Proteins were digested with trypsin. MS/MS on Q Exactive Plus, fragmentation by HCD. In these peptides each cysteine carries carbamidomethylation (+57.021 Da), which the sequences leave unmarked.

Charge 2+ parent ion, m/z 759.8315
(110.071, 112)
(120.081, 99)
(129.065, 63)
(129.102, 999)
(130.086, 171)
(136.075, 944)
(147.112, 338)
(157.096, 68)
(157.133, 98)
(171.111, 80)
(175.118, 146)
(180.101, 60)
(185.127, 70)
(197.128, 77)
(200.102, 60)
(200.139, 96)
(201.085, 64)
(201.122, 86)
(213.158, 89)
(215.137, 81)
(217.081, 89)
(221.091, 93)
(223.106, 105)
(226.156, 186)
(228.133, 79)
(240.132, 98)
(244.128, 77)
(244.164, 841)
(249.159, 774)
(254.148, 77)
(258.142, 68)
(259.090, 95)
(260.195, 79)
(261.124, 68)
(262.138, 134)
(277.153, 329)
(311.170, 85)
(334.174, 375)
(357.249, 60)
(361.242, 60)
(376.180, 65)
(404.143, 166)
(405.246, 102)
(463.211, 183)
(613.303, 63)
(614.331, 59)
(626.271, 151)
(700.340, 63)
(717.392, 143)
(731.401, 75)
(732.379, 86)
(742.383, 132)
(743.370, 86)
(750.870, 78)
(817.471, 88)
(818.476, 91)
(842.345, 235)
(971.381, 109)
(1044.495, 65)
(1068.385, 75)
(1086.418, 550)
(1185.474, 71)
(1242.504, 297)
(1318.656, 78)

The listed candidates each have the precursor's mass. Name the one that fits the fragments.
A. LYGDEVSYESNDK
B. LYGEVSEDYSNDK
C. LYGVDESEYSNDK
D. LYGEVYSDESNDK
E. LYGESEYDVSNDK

LYGVDESEYSNDK (C).

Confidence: near certain
Annotated peaks:
ion	m/z
y1-H2O	129.10
Y immonium	136.08
a2	249.16
y9	1086.42
b3	334.17
y1	147.11
b2	277.15
y11	1242.50
y7	842.35
y4	463.21
y1-NH3	130.09
y5	626.27
y2	262.14
y8	971.38
int. YG	221.09
int. ES	217.08
y2-H2O	244.13
y10	1185.47
int. GV	157.10
y3	376.18